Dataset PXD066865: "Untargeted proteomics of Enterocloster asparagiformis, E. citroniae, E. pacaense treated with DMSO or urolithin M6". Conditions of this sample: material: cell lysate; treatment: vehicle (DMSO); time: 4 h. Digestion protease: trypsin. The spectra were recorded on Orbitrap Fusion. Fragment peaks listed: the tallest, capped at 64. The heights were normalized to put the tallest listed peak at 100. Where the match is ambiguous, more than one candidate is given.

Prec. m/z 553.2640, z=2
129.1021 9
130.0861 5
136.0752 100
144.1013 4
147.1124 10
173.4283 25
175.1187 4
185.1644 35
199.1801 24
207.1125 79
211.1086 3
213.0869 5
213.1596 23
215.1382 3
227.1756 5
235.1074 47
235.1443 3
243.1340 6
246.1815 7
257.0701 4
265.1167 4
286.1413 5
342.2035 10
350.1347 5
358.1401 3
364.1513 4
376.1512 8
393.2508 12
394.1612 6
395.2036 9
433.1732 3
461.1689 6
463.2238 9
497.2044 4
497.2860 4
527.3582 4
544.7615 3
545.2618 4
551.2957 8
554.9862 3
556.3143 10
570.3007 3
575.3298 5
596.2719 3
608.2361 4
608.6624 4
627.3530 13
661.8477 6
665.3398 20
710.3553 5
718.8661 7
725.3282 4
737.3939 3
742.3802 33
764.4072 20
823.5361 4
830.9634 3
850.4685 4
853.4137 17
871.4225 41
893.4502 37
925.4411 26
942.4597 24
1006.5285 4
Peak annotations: y1 +K at 147.1124 | y2 +V at 246.1815 | y3 +F at 393.2508 | y4 +Y at 556.3143 | y5 +A at 627.3530 | y6 +N(deam) at 742.3802 | y7 +E at 871.4225 | y8 +A at 942.4597 | b2 +YA at 235.1074 | b3 +E at 364.1513 | y1-H2O at 129.1021 | y1-NH3 at 130.0861 | y7-H2O at 853.4137 | y8-NH3 at 925.4411 | y8-NH3 2+ at 463.2238 | b4-H2O at 461.1689 | a2 at 207.1125 | internal N(deam)AY at 350.1347 | internal N(deam)AYF at 497.2044 | Y immonium at 136.0752
What it could be:
1. YAEN(deam)AYFVK (prob. 99%)
Molecular formula: C53H72N10O16 | Theoretical neutral mass: 1104.5128 Da | Matched intensity: 56% | Backbone bonds with an ion: 8 of 8 | Precursor neutral mass: 1104.513 Da | Stretches of unproven order: none